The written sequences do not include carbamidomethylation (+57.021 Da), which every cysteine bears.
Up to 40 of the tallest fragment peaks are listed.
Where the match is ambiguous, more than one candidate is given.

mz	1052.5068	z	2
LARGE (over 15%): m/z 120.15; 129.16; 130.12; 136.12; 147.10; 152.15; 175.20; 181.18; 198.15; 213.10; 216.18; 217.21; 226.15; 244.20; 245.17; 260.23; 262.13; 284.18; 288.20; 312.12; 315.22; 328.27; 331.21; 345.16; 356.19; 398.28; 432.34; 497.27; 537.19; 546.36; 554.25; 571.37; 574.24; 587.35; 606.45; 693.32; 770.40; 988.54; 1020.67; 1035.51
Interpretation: KSEPM(+15.99)LNDTESYFNTAIK 90%
Elemental formula: C91H142N22O33S
Matched intensity: 45%
Bonds covered: 11 of 17
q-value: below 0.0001
Measured neutral mass: 2102.999 Da
Residues the ladder does not order: P4-D8, E10-Y12
Explained peaks: 147.10 -> y(1), 260.23 -> y(2), 331.21 -> y(3), 432.34 -> y(4), 546.36 -> y(5), 693.32 -> y(6), 537.19 -> y(9)^2, 587.35 -> y(10)^2, 988.54 -> y(17)^2, 216.18 -> b(2), 345.16 -> b(3), 129.16 -> y(1)-H2O, 198.15 -> b(2)-H2O, 328.27 -> b(3)-NH3, 120.15 -> imm(F), 136.12 -> imm(Y)

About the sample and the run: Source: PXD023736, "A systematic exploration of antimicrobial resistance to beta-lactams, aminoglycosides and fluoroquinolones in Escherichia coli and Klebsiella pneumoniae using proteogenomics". The sample derives from Escherichia coli. Enzymatic digestion was performed using trypsin. Fragment spectra were generated by HCD and measured on Orbitrap Fusion Lumos. Fragments were measured at unit resolution, so match them within 0.5 m/z.